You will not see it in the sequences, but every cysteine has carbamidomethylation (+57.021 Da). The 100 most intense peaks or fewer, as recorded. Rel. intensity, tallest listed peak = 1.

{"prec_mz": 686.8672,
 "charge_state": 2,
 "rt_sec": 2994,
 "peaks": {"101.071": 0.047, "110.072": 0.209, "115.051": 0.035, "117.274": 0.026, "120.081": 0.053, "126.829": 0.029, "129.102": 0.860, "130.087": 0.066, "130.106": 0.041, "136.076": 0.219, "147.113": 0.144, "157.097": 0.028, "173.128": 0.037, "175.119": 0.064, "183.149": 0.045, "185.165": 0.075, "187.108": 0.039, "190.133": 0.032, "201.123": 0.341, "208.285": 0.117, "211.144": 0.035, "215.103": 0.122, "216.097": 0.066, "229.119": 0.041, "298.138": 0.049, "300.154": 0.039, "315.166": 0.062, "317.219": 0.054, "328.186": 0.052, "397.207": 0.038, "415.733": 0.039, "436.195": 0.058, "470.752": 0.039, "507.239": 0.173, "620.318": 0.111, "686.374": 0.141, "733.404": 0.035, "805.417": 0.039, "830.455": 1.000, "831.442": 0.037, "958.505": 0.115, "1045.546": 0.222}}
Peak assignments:
175.119: y1
436.195: y3
507.239: y4
620.318: y5
733.404: y6
830.455: y7
415.733: y7²⁺
958.505: y8
1045.546: y9
215.103: b2
328.186: b3
470.752: y8-H2O²⁺
397.207: b4-H2O
187.108: a2
173.128: internal LS-CO
183.149: internal PL-CO
201.123: internal LS
211.144: internal PL
216.097: internal SQ
229.119: internal DL
101.071: imm Q
Suggested sequence: VDLSQPLIATCR
Certainty: firm, 99%
PTMs: only the fixed ones
Formula: C58H101N17O19S
Monoisotopic mass: 1371.7180 Da
Mass error: +1.3 ppm
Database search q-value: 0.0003
Protein match: Thiosulfate sulfurtransferase (TST, Q16762)
Neutral mass: 1371.720 Da
Stretches of unproven order: V1-D2, T10-C11

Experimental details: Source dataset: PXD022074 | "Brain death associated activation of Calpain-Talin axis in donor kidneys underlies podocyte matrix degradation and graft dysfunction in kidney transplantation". The sample is from Homo sapiens. Biopsies homogenised in RIPA with inhibitors; pools of five per outcome separated by SDS-PAGE, lanes cut into horizontal slices, in-gel reduction, alkylation and trypsin digestion; nano-UHPLC-MS/MS on Q Exactive HF, label-free. Experimental condition: run type: fraction series; material: kidney cortex biopsy, pooled; fraction: gel slice 19. The peptides come from proteins digested with trypsin. Measured on Q Exactive HF.